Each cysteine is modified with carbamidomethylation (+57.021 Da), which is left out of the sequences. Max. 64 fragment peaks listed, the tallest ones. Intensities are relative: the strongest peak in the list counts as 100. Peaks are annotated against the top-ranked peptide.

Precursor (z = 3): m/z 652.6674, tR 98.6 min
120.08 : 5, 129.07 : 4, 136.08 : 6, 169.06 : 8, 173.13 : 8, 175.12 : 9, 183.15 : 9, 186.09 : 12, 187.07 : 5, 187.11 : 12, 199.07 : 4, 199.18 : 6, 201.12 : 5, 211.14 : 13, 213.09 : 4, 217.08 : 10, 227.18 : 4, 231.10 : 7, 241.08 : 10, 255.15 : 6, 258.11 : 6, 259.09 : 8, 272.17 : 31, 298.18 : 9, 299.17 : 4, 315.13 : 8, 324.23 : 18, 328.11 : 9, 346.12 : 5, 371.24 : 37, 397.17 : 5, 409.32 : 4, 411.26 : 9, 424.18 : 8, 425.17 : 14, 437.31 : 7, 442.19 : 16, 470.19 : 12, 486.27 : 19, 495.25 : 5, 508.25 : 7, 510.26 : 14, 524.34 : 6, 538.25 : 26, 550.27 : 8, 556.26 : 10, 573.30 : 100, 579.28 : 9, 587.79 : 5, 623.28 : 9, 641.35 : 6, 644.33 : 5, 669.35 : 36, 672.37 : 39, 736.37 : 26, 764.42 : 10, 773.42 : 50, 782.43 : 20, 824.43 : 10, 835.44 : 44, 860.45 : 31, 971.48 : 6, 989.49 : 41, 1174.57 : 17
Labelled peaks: internal TV-CO at 173.13, y1+ at 175.12, internal PL-CO at 183.15, internal GQ at 186.09, internal VS at 187.11, internal ES-H2O at 199.07, internal LL-CO at 199.18, internal TV at 201.12, internal PL at 211.14, internal ES at 217.08, internal LL at 227.18, a2+ at 231.10, b2-H2O+ at 241.08, y2-NH3+ at 255.15, internal QQ[+0.9840] at 258.11, b2+ at 259.09, y2+ at 272.17, internal SPL at 298.18, internal IGQ at 299.17, internal GQQ[+0.9840] at 315.13, internal PLL at 324.23, b3-H2O+ at 328.11, b3+ at 346.12, y3+ at 371.24, internal SPLL at 411.26, b4-H2O+ at 425.17, internal PLLI at 437.31, y4+ at 486.27, y9++ at 495.25, b5-H2O+ at 538.25, y10-H2O++ at 550.27, b5+ at 556.26, y5+ at 573.30, y11-NH3++ at 579.28, y11++ at 587.79, a6+ at 641.35, y12++ at 644.33, b6+ at 669.35, y6+ at 672.37, b7-H2O+ at 764.42, y7+ at 773.42, b7+ at 782.43, y8+ at 860.45, y9-H2O+ at 971.48, y9+ at 989.49, y11+ at 1174.57
Proposed peptide: EESPLLIGQQ[+0.9840]STVSDVPR, 0.98
Error: -2.2 ppm
Source protein: Fibronectin (FN1, P02751)
Observed mass: 1954.980 Da

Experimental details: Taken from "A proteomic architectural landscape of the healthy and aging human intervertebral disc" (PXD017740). The specimen is from Homo sapiens. Spatial proteomics of human lumbar intervertebral discs from a young and an aged cadaver, sampling 11 locations (outer and inner annulus fibrosus, nucleus pulposus and transition zone) across three disc levels to build a reference proteome and describe age-related changes. Conditions of this sample: material: intervertebral disc; extract: 4M guanidine hydrochloride extract, tryptic peptides; fraction: high pH reversed-phase fraction 2. The peptides come from proteins digested with trypsin. The spectra come from Orbitrap Fusion Lumos, and fragmentation was by HCD.